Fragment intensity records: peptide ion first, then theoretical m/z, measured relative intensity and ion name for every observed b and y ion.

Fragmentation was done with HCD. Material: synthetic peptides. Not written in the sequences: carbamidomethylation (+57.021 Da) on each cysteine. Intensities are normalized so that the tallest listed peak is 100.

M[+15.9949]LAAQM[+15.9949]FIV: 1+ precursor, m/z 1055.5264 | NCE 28
261.127 42 b2
332.164 60 b3
403.201 46 b4
525.274 24 y4
531.260 61 b5
653.333 26 y5
678.295 79 b6
825.363 100 b7
938.447 57 b8

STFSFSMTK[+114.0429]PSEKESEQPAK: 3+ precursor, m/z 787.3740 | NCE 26
147.113 2 y1
189.087 2 b2
315.203 2 y3
336.155 1 b3
423.187 2 b4
615.304 4 y11^2
659.336 1 y6
736.373 3 y12^2
786.872 100 b13^2
852.417 7 y14^2
895.933 18 y15^2
969.467 11 y16^2
1012.983 15 y17^2
1086.518 7 y18^2
1229.601 5 y11

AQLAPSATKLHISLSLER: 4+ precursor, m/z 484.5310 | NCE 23
200.103 26 b2
313.187 4 b3
409.243 2 y7^2
485.616 1 y13^3
504.278 4 y4
517.967 100 y14^3
541.646 38 y15^3
559.819 2 b11^2
579.340 54 y16^3
598.362 1 y10^2
616.362 23 b12^2
617.362 4 y5
622.027 3 y17^3
648.885 1 y11^2
684.404 2 y12^2
704.394 7 y6
727.920 4 y13^2
776.446 22 y14^2
811.965 2 y15^2
817.478 1 y7

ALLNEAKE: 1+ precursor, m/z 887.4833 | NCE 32
185.128 78 b2
276.155 96 y2
298.213 39 b3
347.193 100 y3
412.255 26 b4
476.235 46 y4
541.298 91 b5
590.278 80 y5
612.335 48 b6
703.362 43 y6
740.430 19 b7

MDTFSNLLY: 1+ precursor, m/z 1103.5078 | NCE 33
182.081 4 y1
247.075 28 b2
295.165 9 y2
348.122 57 b3
495.191 15 b4
582.223 10 b5
696.266 33 b6
809.350 100 b7
922.434 7 b8

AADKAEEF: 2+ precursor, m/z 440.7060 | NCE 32
143.081 34 b2
166.086 100 y1
258.108 4 b3
295.129 3 y2
386.203 17 b4
457.241 15 b5
586.283 19 b6
623.304 8 y5
715.326 12 b7
738.330 28 y6
809.368 12 y7

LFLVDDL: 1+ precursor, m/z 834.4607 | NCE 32
132.102 2 y1
247.129 8 y2
261.160 100 b2
362.156 5 y3
374.244 42 b3
461.224 2 y4
473.312 2 b4
574.308 1 y5
588.339 1 b5

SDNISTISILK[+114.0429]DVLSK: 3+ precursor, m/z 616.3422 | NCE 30
147.113 25 y1
203.066 71 b2
234.145 55 y2
317.109 62 b3
347.229 35 y3
430.193 24 b4
446.297 22 y4
458.777 35 y7^2
515.319 13 y8^2
558.835 29 y9^2
561.324 35 y5
615.377 31 y10^2
665.901 15 y11^2
709.417 91 y12^2
765.959 26 y13^2
803.462 87 y6
822.980 31 y14^2
916.546 91 y7
1029.630 30 y8
1116.662 100 y9
1229.746 17 y10

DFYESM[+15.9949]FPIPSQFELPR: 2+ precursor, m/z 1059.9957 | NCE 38
175.119 37 y1
263.103 48 b2
272.172 56 y2
385.256 36 y3
426.166 12 b3
514.298 8 y4
555.209 5 b4
642.241 3 b5
661.367 11 y5
789.425 8 y6
876.457 8 y7
973.510 100 y8
1086.594 8 y9
1183.647 98 y10
1330.715 22 y11

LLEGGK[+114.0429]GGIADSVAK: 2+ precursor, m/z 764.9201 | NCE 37
147.113 37 y1
218.150 66 y2
227.175 62 b2
317.218 12 y3
356.218 6 b3
404.250 38 y4
470.267 8 b9^2
519.277 22 y5
530.293 12 y10^2
558.804 5 y11^2
587.315 5 y12^2
590.314 48 y6
651.836 4 y13^2
656.349 10 b13^2
712.399 6 b6
760.420 26 y8
817.441 100 y9
1059.579 16 y10
1116.601 15 y11
1173.622 27 y12
1302.665 10 y13